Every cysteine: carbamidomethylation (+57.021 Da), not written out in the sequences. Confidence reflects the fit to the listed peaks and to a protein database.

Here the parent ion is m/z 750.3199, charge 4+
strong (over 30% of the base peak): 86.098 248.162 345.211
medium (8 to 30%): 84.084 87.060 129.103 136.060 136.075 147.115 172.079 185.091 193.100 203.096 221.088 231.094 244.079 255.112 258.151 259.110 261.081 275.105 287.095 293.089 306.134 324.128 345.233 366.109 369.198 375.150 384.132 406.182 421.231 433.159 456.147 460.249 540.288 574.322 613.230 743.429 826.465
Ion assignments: y3 = 345.211; immonium L/I = 86.098; y2 = 248.162; immonium Y = 136.075; y4 = 460.249; y7 = 743.429; y1 = 147.115; y1-H2O = 129.103; y8-CH4SO = 826.465; b4 = 287.095
Candidate: GGDGNYGYNAATEEYGNM(+15.99)IDM(+15.99)GILDPTK
Confidence: 60%
Other candidates: none close
Neutral mass: 2997.250 Da

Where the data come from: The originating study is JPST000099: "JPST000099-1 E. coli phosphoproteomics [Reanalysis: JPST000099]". Biological source: Escherichia coli. Conditions of this sample: extract: phosphopeptide enrichment. Digestion was done with trypsin. The instrument used was TripleTOF 5600.